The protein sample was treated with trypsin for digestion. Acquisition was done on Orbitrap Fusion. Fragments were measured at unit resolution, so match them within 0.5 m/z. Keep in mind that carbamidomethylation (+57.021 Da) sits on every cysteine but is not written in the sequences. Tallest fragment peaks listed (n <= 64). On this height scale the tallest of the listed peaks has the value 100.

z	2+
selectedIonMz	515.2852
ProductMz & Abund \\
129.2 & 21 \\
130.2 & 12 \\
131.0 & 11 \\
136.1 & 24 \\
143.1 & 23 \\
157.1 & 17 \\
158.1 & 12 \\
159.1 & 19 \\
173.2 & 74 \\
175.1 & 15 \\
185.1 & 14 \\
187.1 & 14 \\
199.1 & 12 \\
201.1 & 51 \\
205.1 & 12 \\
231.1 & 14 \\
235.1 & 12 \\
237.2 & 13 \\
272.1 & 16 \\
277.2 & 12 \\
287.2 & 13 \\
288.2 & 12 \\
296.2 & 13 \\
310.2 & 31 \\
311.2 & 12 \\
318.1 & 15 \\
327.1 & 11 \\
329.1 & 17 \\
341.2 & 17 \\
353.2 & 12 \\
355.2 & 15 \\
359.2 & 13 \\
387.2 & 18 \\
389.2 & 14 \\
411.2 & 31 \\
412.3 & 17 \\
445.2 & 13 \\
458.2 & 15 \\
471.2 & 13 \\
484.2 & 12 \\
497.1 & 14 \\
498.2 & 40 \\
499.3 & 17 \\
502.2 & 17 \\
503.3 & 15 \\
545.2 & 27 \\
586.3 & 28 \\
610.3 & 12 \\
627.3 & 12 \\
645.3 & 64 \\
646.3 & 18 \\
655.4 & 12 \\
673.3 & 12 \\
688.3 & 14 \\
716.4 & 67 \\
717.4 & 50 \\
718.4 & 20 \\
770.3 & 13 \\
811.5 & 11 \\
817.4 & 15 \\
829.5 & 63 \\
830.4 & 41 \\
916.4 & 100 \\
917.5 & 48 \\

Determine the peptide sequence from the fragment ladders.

At charge 2+, a precursor m/z of 515.2852 gives a neutral mass of 1028.556 Da.

The y series is read from the C-terminus and starts from water plus a proton (19.018):
y2 310.2: +291.2 = possibly C(+57.02) + M, or K/Q + Y (order not shown)
y3 411.2: +101.0 = T
y4 498.2: +87.0 = S
y5 645.3: +147.1 = F
y6 716.4: +71.1 = A
y7 829.5: +113.1 = L/I
y8 916.4: +86.9 = S
Step from the final y ion to the whole peptide (MH+): 113.2 = L/I

Partial sequence: LSLAFST<gap 291.2>. Mass does not tell L from I, so L stands for either.

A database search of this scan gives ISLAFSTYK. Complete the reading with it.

- YK: calculated 291.158, observed 291.2
Peptide mass: 1028.554 Da (calculated).

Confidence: confident
What each peak is: 136.1 = imm. Y; 173.2 = a2; 201.1 = b2; 296.2 = b3-H2O; 310.2 = y2; 411.2 = y3; 498.2 = y4; 499.3 = y4 isotope; 627.3 = y5-H2O; 645.3 = y5; 646.3 = y5 isotope; 716.4 = y6; 829.5 = y7; 830.4 = y7 isotope; 916.4 = y8; 917.5 = y8 isotope